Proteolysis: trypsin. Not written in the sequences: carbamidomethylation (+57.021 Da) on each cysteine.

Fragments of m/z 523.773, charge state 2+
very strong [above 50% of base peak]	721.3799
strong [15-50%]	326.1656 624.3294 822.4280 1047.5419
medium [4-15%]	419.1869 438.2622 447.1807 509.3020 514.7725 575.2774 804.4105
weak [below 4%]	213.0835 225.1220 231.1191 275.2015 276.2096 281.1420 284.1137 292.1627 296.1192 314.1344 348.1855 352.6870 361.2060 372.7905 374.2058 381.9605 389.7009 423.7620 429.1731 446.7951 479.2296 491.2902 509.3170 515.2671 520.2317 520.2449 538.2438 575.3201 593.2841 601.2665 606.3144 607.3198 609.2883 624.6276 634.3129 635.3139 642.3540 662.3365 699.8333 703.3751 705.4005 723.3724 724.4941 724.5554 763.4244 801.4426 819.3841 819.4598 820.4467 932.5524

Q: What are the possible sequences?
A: (pyro)-QITPDAYKK
Posterior probability: 99%
Competing matches: none in contention

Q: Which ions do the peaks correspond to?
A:
ion	m/z
int(PD)	213.0835
b2	225.1220
y2	275.2015
int(YK)	292.1627
b3	326.1656
y6-NH3++	352.6870
y3	438.2622
int(PDAY)	447.1807
y4-H2O	491.2902
y4	509.3020
precursor-H2O++	514.7725
precursor-NH3++	515.2671
b5-H2O	520.2317
b5	538.2438
int(PDAYK)	575.2774
y5-H2O	606.3144
b6	609.2883
y5	624.3294
y6-H2O	703.3751
y6	721.3799
y7-H2O	804.4105
y7	822.4280